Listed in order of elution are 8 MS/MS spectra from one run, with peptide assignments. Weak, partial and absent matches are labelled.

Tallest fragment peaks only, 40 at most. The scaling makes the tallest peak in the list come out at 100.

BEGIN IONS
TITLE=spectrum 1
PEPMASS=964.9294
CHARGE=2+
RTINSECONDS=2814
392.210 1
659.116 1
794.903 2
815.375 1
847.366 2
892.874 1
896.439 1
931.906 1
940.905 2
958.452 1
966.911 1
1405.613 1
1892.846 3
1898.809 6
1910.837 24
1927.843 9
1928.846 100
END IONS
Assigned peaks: 392.210 [y4], 896.439 [y8], 1405.613 [y12], 1928.846 [precursor]
Peptide call: SLLEGQEDHYNNLSASK + an aluminium ion in place of three protons (+23.958 Da) (site open)
Certainty: 0.40
Runners-up: none found

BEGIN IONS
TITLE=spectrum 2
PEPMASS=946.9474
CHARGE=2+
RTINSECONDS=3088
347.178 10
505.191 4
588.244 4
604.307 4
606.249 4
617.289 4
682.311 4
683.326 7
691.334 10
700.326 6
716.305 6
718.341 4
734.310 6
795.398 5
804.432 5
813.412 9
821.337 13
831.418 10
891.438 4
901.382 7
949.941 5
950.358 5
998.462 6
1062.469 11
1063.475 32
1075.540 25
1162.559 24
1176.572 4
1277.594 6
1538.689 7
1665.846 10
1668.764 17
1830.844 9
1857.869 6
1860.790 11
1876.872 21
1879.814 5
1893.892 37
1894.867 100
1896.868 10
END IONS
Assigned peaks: no ion series assigned
Peptide call: unknown

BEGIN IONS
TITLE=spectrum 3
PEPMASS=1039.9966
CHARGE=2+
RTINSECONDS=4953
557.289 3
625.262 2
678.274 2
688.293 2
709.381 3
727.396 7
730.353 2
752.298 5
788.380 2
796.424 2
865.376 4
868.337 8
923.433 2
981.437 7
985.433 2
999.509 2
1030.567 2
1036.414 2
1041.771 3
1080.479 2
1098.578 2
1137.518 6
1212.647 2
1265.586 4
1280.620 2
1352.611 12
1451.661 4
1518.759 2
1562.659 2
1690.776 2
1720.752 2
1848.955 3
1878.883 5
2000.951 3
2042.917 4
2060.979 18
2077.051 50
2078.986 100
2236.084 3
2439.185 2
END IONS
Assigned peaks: 625.262 [y5], 868.337 [y7 +DQ], 981.437 [y8 +I], 1080.479 [y9 +V], 1137.518 [y10 +G], 1265.586 [y11 +Q], 1352.611 [y12 +S], 1451.661 [y13 +V], 1878.883 [y17], 557.289 [b5], 727.396 [b7 +AV], 999.509 [b10 +SQG], 1098.578 [b11 +V], 709.381 [b7-H2O], 796.424 [b8-H2O], 2078.986 [precursor]
Peptide call: LSLQDAVSQGVIDQDM[Dioxidation]ATR
Certainty: 0.85
Runners-up: none found

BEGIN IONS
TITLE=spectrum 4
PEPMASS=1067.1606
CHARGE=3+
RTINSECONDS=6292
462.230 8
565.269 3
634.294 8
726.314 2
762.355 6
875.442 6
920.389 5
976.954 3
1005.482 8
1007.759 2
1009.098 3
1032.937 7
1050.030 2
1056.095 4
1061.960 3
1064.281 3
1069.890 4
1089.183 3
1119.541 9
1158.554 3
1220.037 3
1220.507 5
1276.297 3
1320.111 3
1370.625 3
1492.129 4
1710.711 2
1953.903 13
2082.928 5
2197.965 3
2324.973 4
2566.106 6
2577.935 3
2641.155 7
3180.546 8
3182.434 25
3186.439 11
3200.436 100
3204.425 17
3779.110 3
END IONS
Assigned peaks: 634.294 [y6], 762.355 [y7 +Q], 875.442 [y8 +L], 2324.973 [b19], 2566.106 [b21 +LQ], 1220.507 [b10-H2O]
Peptide call: ALEQQVEEMRTQLEELEDELQATEDAK + an aluminium ion in place of three protons (+23.958 Da) (site open)
Certainty: 0.40
Runners-up: none found

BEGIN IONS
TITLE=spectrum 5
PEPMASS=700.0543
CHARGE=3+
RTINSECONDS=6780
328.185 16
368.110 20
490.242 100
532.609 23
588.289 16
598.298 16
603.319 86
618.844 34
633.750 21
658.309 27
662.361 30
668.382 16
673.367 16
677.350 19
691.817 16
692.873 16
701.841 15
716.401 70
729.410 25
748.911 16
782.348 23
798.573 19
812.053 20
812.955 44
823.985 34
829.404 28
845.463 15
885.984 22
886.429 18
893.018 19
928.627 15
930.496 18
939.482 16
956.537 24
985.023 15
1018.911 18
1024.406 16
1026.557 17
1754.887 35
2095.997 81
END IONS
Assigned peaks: 490.242 [y3 +PW[Dioxidation]R], 603.319 [y4 +L], 716.401 [y5 +L], 885.984 [y15++], 328.185 [b3 +LDV], 1026.557 [y8-H2O], 939.482 [b9-H2O], 618.844 [b12-H2O++]
Peptide call: LDVFARPASPSLQLLPW[Dioxidation]R
Certainty: 0.40
Runners-up: none found

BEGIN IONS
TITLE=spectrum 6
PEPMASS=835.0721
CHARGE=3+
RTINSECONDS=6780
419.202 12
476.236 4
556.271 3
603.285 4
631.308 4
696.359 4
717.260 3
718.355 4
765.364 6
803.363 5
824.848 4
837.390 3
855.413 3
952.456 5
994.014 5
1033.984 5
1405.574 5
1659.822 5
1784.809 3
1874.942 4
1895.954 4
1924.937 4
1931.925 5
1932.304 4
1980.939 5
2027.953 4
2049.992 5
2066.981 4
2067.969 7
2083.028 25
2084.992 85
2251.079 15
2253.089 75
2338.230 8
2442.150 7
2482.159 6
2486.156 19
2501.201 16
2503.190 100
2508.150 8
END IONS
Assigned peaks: no ion series assigned
Peptide call: no peptide assigned

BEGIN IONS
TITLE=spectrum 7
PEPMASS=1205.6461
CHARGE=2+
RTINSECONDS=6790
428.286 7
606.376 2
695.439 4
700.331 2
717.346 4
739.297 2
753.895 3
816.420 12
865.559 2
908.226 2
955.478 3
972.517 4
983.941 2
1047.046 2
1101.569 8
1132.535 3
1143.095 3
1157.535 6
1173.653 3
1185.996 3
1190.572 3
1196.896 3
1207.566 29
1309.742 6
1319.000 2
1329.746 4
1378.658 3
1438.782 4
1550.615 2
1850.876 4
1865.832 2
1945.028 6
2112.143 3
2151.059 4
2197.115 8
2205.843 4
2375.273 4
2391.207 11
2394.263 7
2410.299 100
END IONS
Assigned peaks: 428.286 [y4], 695.439 [y7 +GPI], 865.559 [y9 +GI], 1309.742 [y13], 1438.782 [y14 +E], 717.346 [b6], 816.420 [b7 +V], 972.517 [b9 +GV], 1101.569 [b10 +E], 1047.046 [y20-H2O++], 700.331 [b6-NH3], 955.478 [b9-NH3], 1173.653 [precursor-CH4SO++], 2410.299 [precursor]
Peptide call: IVSW[Oxidation]SQVGVEPSIM[Oxidation]GIGPIPAIK
Certainty: 0.35
Runners-up: none found

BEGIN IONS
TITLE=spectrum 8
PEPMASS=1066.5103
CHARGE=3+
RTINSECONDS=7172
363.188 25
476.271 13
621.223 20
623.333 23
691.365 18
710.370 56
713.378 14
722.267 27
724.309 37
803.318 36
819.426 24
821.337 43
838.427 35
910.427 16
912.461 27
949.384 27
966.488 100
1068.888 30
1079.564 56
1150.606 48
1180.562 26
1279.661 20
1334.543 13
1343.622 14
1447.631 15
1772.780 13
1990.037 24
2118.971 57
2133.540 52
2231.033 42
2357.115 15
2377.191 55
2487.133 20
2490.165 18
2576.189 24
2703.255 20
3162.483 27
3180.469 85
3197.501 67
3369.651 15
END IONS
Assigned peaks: 363.188 [y3 +SEK], 476.271 [y4 +L], 623.333 [y5 +F], 710.370 [y6 +S], 838.427 [y7 +Q], 966.488 [y8 +Q], 1079.564 [y9 +L], 1150.606 [y10 +A], 1279.661 [y11 +Q[Deamidated]], 2377.191 [y20], 621.223 [b5], 722.267 [b6 +T], 821.337 [b7 +V], 949.384 [b8 +Q], 1334.543 [b11 +QEQ], 1447.631 [b12 +L], 2118.971 [b18], 1180.562 [y20-NH3++], 803.318 [b7-H2O], 3197.501 [precursor]
Peptide call: SEEM[Oxidation]QTVQQEQLLQETQ[Deamidated]ALQQSFLSEK
Certainty: 0.50
Runners-up: SEEM[Oxidation]QTVQQEQLLQETQALQQSFLSEK isolated at M+1 (prob. 0.40); SEEM[Oxidation]QTVQQEQLLQ[Deamidated]ETQALQQSFLSEK (prob. 0.05)

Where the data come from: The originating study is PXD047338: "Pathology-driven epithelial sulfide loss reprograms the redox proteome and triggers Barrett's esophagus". Sample source (organism): Homo sapiens. Experimental condition: material: esophageal biopsy. Digested with trypsin. These spectra were measured on timsTOF Pro 2.